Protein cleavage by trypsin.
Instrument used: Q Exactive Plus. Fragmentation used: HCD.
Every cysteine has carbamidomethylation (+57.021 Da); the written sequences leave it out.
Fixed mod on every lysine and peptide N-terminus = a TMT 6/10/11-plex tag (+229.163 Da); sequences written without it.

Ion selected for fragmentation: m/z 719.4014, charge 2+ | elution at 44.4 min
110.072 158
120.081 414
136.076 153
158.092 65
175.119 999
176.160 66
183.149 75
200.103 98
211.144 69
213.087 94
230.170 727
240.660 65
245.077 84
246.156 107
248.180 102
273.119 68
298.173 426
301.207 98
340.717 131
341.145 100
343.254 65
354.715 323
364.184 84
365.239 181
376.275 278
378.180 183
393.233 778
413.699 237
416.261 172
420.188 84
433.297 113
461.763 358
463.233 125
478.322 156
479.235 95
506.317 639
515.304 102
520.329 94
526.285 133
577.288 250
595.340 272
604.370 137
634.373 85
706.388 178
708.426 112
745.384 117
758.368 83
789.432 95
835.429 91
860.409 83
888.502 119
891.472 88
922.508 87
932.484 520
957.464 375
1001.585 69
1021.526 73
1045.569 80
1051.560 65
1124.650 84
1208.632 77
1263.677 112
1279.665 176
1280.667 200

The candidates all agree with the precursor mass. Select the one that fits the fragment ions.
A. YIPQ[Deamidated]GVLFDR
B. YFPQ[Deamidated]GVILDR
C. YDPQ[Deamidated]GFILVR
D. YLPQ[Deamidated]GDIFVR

Choice A (YIPQ[Deamidated]GVLFDR). Matched fragment ions of the b and y series: 11 for A, 4 for B, 4 for C and 9 for D.

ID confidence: firm
What each peak is:
m/z 120.081: F immonium
m/z 136.076: Y immonium
m/z 158.092: y1-NH3
m/z 175.119: y1
m/z 183.149: int. IP-CO
m/z 211.144: int. IP
m/z 230.170: intact tag
m/z 273.119: y2-NH3
m/z 365.239: a1
m/z 393.233: b1
m/z 420.188: y3-NH3
m/z 478.322: a2
m/z 506.317: b2
m/z 706.388: y6
m/z 789.432: b5
m/z 835.429: y7
m/z 888.502: b6
m/z 932.484: y8
m/z 1001.585: b7
m/z 1045.569: y9
m/z 1263.677: b9